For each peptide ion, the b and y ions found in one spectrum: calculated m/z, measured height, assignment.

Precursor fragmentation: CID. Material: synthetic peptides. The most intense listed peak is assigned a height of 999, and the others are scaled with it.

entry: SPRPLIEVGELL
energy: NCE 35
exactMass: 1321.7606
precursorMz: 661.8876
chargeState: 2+
masses: [245.19, 332.71, 341.19, 374.23, 397.23, 431.25, 438.25, 446.77, 475.28, 530.32, 539.80, 551.33, 596.34, 618.37, 664.41, 772.45, 793.46, 885.53, 892.53, 949.55, 982.58, 1078.59, 1138.68, 1191.67]
heights: [65, 1, 33, 4, 14, 24, 1, 15, 23, 88, 393, 26, 999, 3, 24, 7, 113, 1, 142, 28, 27, 235, 2, 10]
label: ["y(2)", "b(6)^2+", "b(3)", "y(3)", "b(7)^2+", "y(4)", "b(4)", "b(8)^2+", "b(9)^2+", "y(5)", "b(10)^2+", "b(5)", "b(11)^2+", "y(11)^2+", "b(6)", "y(7)", "b(7)", "y(8)", "b(8)", "b(9)", "y(9)", "b(10)", "y(10)", "b(11)"]

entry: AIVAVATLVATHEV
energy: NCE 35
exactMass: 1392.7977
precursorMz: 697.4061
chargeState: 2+
masses: [247.13, 284.20, 355.23, 384.19, 435.24, 454.30, 485.24, 520.29, 525.34, 556.27, 574.35, 605.35, 626.39, 638.87, 655.34, 661.89, 739.47, 768.43, 838.54, 869.47, 909.58, 940.51, 1010.62, 1039.58, 1110.62, 1147.68, 1209.68, 1276.73, 1322.77]
heights: [100, 28, 76, 190, 16, 126, 264, 22, 220, 353, 418, 104, 292, 999, 339, 334, 264, 105, 444, 124, 253, 142, 270, 49, 41, 523, 44, 96, 16]
label: ["y(2)", "b(3)", "b(4)", "y(3)", "y(8)^2+", "b(5)", "y(4)", "y(10)^2+", "b(6)", "y(5)", "b(12)^2+", "y(12)^2+", "b(7)", "b(13)^2+", "y(6)", "y(13)^2+", "b(8)", "y(7)", "b(9)", "y(8)", "b(10)", "y(9)", "b(11)", "y(10)", "y(11)", "b(12)", "y(12)", "b(13)", "y(13)"]

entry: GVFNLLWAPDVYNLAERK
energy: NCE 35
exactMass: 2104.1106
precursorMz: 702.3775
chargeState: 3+
masses: [252.15, 303.21, 304.17, 418.21, 432.26, 447.25, 496.78, 503.29, 531.29, 554.29, 602.82, 616.38, 638.34, 644.38, 730.42, 731.38, 787.92, 830.46, 844.46, 893.48, 901.48, 901.49, 992.55, 998.55, 1024.55, 1107.58, 1204.63, 1275.67, 1602.83]
heights: [2, 10, 15, 27, 53, 11, 13, 20, 54, 26, 93, 43, 327, 123, 18, 999, 882, 46, 281, 32, 166, 166, 7, 8, 8, 6, 14, 12, 1]
label: ["y(4)^2+", "y(2)", "b(3)", "b(4)", "y(3)", "y(7)^2+", "y(8)^2+", "y(4)", "b(5)", "y(9)^2+", "y(10)^2+", "y(5)", "y(11)^2+", "b(6)", "y(6)", "y(12)^2+", "y(13)^2+", "b(7)", "y(14)^2+", "y(7)", "y(15)^2+", "b(8)", "y(8)", "b(9)", "y(17)^2+", "y(9)", "y(10)", "y(11)", "b(14)"]

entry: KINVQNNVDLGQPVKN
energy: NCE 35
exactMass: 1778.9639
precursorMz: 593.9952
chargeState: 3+
masses: [178.62, 228.15, 229.14, 242.19, 261.16, 292.18, 293.17, 321.68, 349.20, 356.23, 360.22, 378.22, 406.22, 435.74, 455.76, 457.28, 485.27, 513.27, 542.29, 569.81, 583.36, 585.34, 598.33, 599.31, 642.36, 662.35, 663.34, 697.40, 710.88, 712.88, 755.44, 760.41, 769.90, 811.44, 824.46, 870.47, 910.51, 969.54, 1025.54, 1083.58, 1138.62, 1195.64, 1197.62, 1323.70, 1325.68, 1519.82]
heights: [1, 6, 19, 20, 130, 3, 5, 5, 8, 38, 6, 30, 123, 39, 361, 409, 95, 120, 20, 228, 34, 135, 22, 10, 169, 628, 109, 18, 16, 8, 66, 782, 9, 79, 999, 403, 51, 21, 41, 4, 17, 14, 3, 28, 10, 1]
label: ["b(3)^2+", "b(4)^2+", "y(4)^2+", "b(2)", "y(2)", "b(5)^2+", "y(5)^2+", "y(6)^2+", "b(6)^2+", "b(3)", "y(3)", "y(7)^2+", "b(7)^2+", "y(8)^2+", "b(8)^2+", "y(4)", "y(9)^2+", "b(9)^2+", "y(10)^2+", "b(10)^2+", "b(5)", "y(5)", "b(11)^2+", "y(11)^2+", "y(6)", "b(12)^2+", "y(12)^2+", "b(6)", "b(13)^2+", "y(13)^2+", "y(7)", "b(14)^2+", "y(14)^2+", "b(7)", "b(15)^2+", "y(8)", "b(8)", "y(9)", "b(9)", "y(10)", "b(10)", "b(11)", "y(11)", "b(12)", "y(12)", "b(14)"]

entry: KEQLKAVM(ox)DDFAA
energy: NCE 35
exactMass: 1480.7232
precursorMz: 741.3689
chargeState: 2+
masses: [258.14, 308.16, 386.20, 399.25, 423.19, 472.77, 492.23, 499.29, 530.28, 538.21, 548.77, 587.79, 627.38, 661.33, 677.32, 685.25, 696.85, 698.42, 784.32, 797.49, 855.36, 944.52, 983.45, 1059.55, 1096.53, 1174.58, 1224.59, 1321.65, 1353.64]
heights: [23, 24, 28, 2, 19, 20, 4, 113, 96, 28, 15, 301, 259, 502, 46, 93, 999, 151, 40, 218, 47, 142, 83, 120, 39, 122, 39, 16, 61]
label: ["b(2)", "y(3)", "b(3)", "b(7)^2+", "y(4)", "b(8)^2+", "y(9)^2+", "b(4)", "b(9)^2+", "y(5)", "y(10)^2+", "b(10)^2+", "b(5)", "b(11)^2+", "y(12)^2+", "y(6)", "b(12)^2+", "b(6)", "y(7)", "b(7)", "y(8)", "b(8)", "y(9)", "b(9)", "y(10)", "b(10)", "y(11)", "b(11)", "y(12)"]

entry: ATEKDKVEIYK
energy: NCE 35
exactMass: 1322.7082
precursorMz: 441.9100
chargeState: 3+
masses: [147.11, 173.09, 212.13, 215.62, 276.66, 302.13, 310.18, 326.19, 337.18, 386.71, 390.24, 423.26, 430.23, 447.75, 451.23, 507.78, 511.80, 545.26, 552.30, 576.32, 589.31, 626.84, 651.37, 673.35, 772.42, 779.47, 894.49, 901.46, 1014.55, 1022.59]
heights: [68, 111, 1, 8, 3, 16, 94, 222, 23, 151, 194, 255, 999, 44, 27, 52, 224, 117, 462, 564, 260, 266, 168, 177, 14, 27, 47, 11, 4, 3]
label: ["y(1)", "b(2)", "y(3)^2+", "b(4)^2+", "y(4)^2+", "b(3)", "y(2)", "y(5)^2+", "b(6)^2+", "b(7)^2+", "y(6)^2+", "y(3)", "b(4)", "y(7)^2+", "b(8)^2+", "b(9)^2+", "y(8)^2+", "b(5)", "y(4)", "y(9)^2+", "b(10)^2+", "y(10)^2+", "y(5)", "b(6)", "b(7)", "y(6)", "y(7)", "b(8)", "b(9)", "y(8)"]

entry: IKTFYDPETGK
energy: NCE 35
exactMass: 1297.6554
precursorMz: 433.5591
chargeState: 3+
masses: [147.11, 153.09, 172.12, 204.13, 217.62, 242.19, 245.65, 266.14, 305.18, 323.66, 327.19, 343.23, 384.70, 405.19, 478.72, 490.30, 497.75, 529.25, 531.28, 548.27, 576.78, 593.29, 646.30, 653.37, 768.39, 809.37, 865.45, 956.44, 994.49, 1057.48]
heights: [12, 1, 1, 14, 1, 68, 4, 863, 105, 173, 80, 12, 979, 73, 18, 40, 49, 135, 999, 21, 12, 438, 171, 80, 298, 62, 1, 1, 1, 2]
label: ["y(1)", "y(3)^2+", "b(3)^2+", "y(2)", "y(4)^2+", "b(2)", "b(4)^2+", "y(5)^2+", "y(3)", "y(6)^2+", "b(5)^2+", "b(3)", "b(6)^2+", "y(7)^2+", "y(8)^2+", "b(4)", "b(8)^2+", "y(9)^2+", "y(5)", "b(9)^2+", "b(10)^2+", "y(10)^2+", "y(6)", "b(5)", "b(6)", "y(7)", "b(7)", "y(8)", "b(8)", "y(9)"]

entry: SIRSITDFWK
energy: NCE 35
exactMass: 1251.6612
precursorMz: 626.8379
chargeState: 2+
masses: [201.12, 279.17, 329.70, 333.19, 357.22, 387.21, 405.21, 444.26, 460.75, 480.26, 553.79, 557.34, 583.32, 595.29, 658.39, 696.34, 773.42, 809.42, 896.45, 920.48, 1052.55, 1106.56, 1165.64]
heights: [8, 3, 6, 113, 29, 8, 3, 14, 17, 508, 38, 50, 41, 81, 43, 41, 999, 15, 55, 536, 10, 359, 1]
label: ["b(2)", "b(5)^2+", "b(6)^2+", "y(2)", "b(3)", "b(7)^2+", "y(6)^2+", "b(4)", "b(8)^2+", "y(3)", "b(9)^2+", "b(5)", "y(9)^2+", "y(4)", "b(6)", "y(5)", "b(7)", "y(6)", "y(7)", "b(8)", "y(8)", "b(9)", "y(9)"]